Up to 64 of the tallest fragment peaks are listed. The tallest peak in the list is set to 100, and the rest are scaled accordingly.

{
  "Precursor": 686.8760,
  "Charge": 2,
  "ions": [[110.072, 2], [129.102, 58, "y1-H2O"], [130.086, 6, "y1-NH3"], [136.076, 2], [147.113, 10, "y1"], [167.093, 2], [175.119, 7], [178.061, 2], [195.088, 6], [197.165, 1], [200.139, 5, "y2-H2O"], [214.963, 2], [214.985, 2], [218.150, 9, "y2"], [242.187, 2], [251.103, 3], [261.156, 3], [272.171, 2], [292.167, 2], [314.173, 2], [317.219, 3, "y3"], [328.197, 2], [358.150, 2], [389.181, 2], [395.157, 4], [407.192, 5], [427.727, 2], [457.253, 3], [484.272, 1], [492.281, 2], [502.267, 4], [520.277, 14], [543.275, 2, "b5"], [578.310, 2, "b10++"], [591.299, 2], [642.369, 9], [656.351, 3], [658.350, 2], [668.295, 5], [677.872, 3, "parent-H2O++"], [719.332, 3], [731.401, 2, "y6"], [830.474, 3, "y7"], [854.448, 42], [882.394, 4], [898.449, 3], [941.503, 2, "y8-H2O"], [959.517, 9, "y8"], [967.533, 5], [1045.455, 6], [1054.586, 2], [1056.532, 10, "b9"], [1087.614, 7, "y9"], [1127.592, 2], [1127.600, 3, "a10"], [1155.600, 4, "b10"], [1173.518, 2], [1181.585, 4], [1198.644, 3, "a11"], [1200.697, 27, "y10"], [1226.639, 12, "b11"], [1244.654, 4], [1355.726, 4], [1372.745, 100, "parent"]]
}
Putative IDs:
1. GDLKEVREEVAK - 0.99
Theoretical neutral mass: 1371.7358 Da
Bond coverage: 8 of 11
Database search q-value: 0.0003
Precursor neutral mass: 1371.737 Da
Order taken from the database: G1-D2, R7-E9

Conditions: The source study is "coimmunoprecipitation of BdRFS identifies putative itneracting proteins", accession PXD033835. The sample derives from Brachypodium distachyon. The sample: material: leaf; health: healthy; extract: co-immunoprecipitation eluate, in-gel trypsin digest. The protein sample was treated with trypsin for digestion. MS instrument: Q Exactive HF. These are deconvoluted peaks, so an ion of higher charge, the precursor included, can appear at its 1+ m/z.